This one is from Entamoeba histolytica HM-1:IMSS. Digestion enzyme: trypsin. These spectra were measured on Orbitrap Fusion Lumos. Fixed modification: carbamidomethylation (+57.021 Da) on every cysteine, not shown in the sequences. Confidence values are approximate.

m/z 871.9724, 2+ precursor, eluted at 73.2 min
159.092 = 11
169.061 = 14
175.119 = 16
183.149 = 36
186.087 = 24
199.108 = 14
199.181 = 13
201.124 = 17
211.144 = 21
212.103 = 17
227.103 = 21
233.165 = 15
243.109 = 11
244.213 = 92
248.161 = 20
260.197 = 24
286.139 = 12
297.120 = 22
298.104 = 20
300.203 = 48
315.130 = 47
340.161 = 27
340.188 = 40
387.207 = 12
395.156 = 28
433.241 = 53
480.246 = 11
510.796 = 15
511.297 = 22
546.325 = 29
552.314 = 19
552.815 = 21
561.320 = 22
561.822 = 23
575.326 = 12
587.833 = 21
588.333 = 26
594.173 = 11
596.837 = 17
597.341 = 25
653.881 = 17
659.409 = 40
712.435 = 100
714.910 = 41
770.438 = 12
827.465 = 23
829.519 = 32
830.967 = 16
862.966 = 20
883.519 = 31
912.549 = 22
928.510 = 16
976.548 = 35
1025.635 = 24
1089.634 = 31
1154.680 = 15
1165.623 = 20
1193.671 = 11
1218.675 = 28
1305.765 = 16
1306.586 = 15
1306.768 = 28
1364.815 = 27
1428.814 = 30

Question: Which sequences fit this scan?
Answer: {"QGEPLEIM[Oxidation]GILIGQTK": "firm"}

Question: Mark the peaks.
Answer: 169.061: b(2)-NH3, 186.087: b(2), 248.161: y(2), 297.120: b(3)-H2O, 298.104: b(3)-NH3, 315.130: b(3), 340.188: EPL internal, 395.156: b(4)-NH3, 433.241: y(4), 546.325: y(5), 659.409: y(6), 714.910: y(13)^2+, 829.519: y(8), 862.966: parent-H2O^2+, 912.549: y(9)-CH4SO, 976.548: y(9), 1025.635: y(10)-CH4SO, 1089.634: y(10), 1154.680: y(11)-CH4SO, 1218.675: y(11), 1364.815: y(13)-CH4SO, 1428.814: y(13)

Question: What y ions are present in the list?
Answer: y2, y4, y5, y6, y8, y9, y10, y11 and y13.

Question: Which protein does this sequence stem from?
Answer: MPN domain-containing protein (EHI_050500, C4LTS3), residues 67 to 82.

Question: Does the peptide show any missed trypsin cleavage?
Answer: Count: 0.

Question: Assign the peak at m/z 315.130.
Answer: The signal at m/z 315.130 corresponds to b(3), namely the first 3 residues (QGE), charge 1+.